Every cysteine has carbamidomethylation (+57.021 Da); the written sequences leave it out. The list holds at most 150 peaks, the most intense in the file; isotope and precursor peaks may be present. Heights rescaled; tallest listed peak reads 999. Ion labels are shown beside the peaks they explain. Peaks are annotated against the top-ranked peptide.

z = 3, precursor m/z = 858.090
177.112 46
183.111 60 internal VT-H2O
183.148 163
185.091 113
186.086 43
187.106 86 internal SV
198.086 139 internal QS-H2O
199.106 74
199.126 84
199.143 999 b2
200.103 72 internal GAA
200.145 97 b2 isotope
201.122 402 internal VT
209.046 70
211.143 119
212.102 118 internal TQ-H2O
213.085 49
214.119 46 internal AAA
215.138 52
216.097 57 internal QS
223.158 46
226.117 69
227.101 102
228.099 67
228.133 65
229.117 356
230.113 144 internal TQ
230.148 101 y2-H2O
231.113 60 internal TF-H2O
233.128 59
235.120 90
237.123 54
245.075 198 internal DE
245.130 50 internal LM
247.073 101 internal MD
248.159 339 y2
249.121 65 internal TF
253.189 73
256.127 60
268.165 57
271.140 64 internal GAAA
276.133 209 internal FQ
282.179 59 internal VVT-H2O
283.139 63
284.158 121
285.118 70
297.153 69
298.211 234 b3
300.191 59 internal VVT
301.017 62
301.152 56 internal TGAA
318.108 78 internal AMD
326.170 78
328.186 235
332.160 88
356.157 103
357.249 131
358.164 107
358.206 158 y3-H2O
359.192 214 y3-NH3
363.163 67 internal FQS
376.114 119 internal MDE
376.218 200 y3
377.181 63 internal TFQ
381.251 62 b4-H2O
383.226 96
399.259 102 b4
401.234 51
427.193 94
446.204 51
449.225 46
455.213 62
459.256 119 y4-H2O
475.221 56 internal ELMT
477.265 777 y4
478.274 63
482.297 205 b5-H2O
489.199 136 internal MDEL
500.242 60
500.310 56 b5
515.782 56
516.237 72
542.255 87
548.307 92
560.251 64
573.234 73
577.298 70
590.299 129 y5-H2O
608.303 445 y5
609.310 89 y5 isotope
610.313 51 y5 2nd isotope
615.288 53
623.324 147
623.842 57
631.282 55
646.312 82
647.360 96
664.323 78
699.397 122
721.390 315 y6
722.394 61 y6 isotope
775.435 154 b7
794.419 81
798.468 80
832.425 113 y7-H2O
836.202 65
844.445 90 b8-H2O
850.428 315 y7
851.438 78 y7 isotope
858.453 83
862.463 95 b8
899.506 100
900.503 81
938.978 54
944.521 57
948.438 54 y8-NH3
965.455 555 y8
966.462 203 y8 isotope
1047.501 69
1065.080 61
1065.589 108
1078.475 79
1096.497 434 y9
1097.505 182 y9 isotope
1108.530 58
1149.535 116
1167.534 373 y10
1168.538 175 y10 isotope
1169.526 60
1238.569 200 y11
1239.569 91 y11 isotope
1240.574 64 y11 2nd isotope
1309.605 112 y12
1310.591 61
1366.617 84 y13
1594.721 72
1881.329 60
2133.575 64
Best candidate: VVVTTFQSVSGTGAAAMDELMTQTK
Confidence in the match: 99%
Other candidates: -
Modifications: none
Elemental formula: C109H182N28O39S2
Monoisotopic mass: 2571.2560 Da
Bond coverage: 18 of 24
From protein: Aspartate-semialdehyde dehydrogenase (asd, A0A0K2G9M1)
Neutral mass: 2571.248 Da
Residues whose order the peaks leave open: F6-Q7, V9-T12, T24-K25

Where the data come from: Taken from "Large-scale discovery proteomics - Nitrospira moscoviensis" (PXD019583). The sample is from Nitrospira moscoviensis. Experimental condition: run type: fraction series; strain: M-1; genome: NZ_CP011801.1; material: cells; medium: NOB mineral salts medium with nitrite; setting: membrane bioreactor, steady state; extract: soluble protein fraction, high pH reversed-phase fractionated; fraction: high pH fraction 6. The digestion used trypsin. Instrument of acquisition: Q Exactive.